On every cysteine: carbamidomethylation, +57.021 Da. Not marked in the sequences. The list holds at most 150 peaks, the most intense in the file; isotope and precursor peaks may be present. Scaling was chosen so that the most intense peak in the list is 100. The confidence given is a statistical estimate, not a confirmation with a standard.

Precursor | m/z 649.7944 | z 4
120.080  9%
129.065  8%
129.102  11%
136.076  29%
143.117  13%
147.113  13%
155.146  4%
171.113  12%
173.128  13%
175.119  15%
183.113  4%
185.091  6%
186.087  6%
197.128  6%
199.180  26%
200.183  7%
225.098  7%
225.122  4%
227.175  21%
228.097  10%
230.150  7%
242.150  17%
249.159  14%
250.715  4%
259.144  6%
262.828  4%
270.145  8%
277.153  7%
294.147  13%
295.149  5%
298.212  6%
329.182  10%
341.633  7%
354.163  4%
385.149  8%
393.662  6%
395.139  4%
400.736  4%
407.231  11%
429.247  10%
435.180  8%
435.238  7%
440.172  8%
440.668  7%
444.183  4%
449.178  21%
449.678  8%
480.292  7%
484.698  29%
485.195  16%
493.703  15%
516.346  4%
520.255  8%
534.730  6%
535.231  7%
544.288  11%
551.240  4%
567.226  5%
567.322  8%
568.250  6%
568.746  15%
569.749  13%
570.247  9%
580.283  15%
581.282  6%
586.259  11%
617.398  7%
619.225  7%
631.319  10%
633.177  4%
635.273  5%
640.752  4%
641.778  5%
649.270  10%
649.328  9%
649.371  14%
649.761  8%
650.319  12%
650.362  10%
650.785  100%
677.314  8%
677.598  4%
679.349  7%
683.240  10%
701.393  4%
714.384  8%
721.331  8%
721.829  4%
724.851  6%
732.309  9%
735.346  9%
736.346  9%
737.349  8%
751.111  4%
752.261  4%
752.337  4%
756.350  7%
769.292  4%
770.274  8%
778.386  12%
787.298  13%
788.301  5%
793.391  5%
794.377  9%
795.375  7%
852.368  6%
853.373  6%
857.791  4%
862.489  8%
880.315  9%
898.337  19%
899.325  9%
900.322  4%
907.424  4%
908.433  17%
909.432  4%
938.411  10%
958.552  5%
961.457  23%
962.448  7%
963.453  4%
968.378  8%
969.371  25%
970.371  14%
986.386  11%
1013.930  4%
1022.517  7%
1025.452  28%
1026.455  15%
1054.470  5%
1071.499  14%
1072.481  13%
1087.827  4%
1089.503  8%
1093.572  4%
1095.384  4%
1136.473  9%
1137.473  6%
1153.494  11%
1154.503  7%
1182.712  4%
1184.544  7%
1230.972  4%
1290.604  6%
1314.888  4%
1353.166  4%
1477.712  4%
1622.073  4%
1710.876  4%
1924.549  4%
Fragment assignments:
ion	m/z
y1 +K	147.113
y2 +M[Oxidation]	294.147
y3 +L	407.231
y4 +H	544.288
y5 +S	631.319
y6 +F	778.386
y7 +C	938.411
y8 +S	1025.452
y9 +Q	1153.494
y11^2 +SL	677.314
y13^2 +AS	756.350
b7	787.298
b9 +QA	986.386
b9^2	493.703
y1-H2O	129.102
y2-CH4SO	230.150
y4-CH4SO	480.292
y5-CH4SO	567.322
y6-CH4SO	714.384
y9-CH4SO	1089.503
y9-NH3	1136.473
y9-H2O^2	568.250
y9-NH3^2	568.746
b5-H2O	567.226
b6-NH3	683.240
b6-H2O^2	341.633
b7-H2O	769.292
b7-NH3	770.274
b7-H2O^2	385.149
b8-NH3	898.337
b8-H2O^2	449.178
b9-H2O	968.378
b9-NH3	969.371
b9-H2O^2	484.698
internal-AVA	242.150
internal-SLQ	329.182
internal-SCF	395.139
immonium F	120.080
y2 13C	295.149
b8-H2O^2 13C	449.678
b9-H2O^2 13C	485.195
b7 13C	788.301
b9-NH3 13C	970.371
y8 13C	1026.455
y9-NH3 13C	1137.473
y9 13C	1154.503
Hits:
1. QTMSHDSQAVASSLQSCFSHLM[Oxidation]K (confident)
Mods: oxidation on M22 | Share of listed intensity explained: 36% | Backbone bonds with an ion: 13 of 22

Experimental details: Origin (species): Homo sapiens. Protein cleavage by trypsin. Fragmentation technique: HCD.